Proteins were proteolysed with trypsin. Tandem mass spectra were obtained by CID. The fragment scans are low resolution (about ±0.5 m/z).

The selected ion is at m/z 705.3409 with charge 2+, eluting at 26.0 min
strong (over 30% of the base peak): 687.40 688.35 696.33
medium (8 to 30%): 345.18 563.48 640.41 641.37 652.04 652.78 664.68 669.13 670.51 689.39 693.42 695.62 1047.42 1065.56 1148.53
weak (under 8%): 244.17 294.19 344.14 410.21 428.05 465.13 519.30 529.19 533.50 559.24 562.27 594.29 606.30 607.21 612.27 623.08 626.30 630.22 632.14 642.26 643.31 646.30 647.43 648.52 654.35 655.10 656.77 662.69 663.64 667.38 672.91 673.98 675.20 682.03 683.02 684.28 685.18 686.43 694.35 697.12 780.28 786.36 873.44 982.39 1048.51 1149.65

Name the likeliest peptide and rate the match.
(+42.01)-AAATATTSSSSSTPK
P(correct): 0.99

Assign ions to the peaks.
244.17 is y2, 345.18 is y3, 519.30 is y5, 606.30 is y6, 693.42 is y7, 780.28 is y8, 982.39 is y10, 529.19 is b6, 630.22 is b7, 1065.56 is b12, 410.21 is b5-H2O, 612.27 is b7-H2O, 786.36 is b9-H2O, 873.44 is b10-H2O, 1047.42 is b12-H2O, 1148.53 is b13-H2O, 696.33 is p-H2O++, 694.35 is y7 M+1, 1048.51 is b12-H2O M+1, 1149.65 is b13-H2O M+1

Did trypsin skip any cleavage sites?
No, none.

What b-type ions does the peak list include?
b6, b7 and b12.